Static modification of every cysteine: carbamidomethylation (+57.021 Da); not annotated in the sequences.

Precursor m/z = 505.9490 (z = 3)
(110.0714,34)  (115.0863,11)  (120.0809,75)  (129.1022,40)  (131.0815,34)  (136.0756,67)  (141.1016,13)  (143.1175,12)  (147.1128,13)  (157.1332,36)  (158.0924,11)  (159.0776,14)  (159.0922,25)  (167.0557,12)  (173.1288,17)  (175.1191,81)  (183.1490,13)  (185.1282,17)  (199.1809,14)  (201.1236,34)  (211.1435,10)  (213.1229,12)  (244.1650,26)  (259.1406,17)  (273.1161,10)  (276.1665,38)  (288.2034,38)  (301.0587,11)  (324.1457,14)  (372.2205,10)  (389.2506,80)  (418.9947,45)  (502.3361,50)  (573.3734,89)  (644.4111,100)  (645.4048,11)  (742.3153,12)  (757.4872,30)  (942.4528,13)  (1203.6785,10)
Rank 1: SANLCAAALAAILTR, 99%
Formula: C64H114N20O20S
Error: +0.8 ppm
Protein's organism: Homo sapiens
Neutral mass: 1514.825 Da
Residues the ladder does not order: S1-A2, L4-A8
Ions assigned:
y6 644.4111
y5 573.3734
y1 175.1191
y3 389.2506
y4 502.3361
y2 276.1665
int. AL-CO 157.1332
a2 131.0815
y7 757.4872
y2-NH3 259.1406
int. AL 185.1282
b2 159.0776
b8-NH3 742.3153
y1-NH3 158.0924
b3 273.1161
y3-NH3 372.2205

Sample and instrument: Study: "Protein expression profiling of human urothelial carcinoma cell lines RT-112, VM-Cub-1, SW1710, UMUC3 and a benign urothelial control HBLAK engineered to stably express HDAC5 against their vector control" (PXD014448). Sample origin: Homo sapiens. Cells lysed in urea/thiourea/CHAPS buffer, proteins stacked in acrylamide gel, in-gel trypsin digestion; label-free LC-MS on Ultimate 3000 RSLC with 2 h gradient and Q Exactive Plus, data-dependent top10; MaxQuant LFQ. The sample: strain: SW1710; material: cultured cells; genotype: empty vector control; health: urothelial carcinoma; medium: DMEM GlutaMAX with 10% fetal calf serum. Digestion: trypsin. Dissociation method: HCD.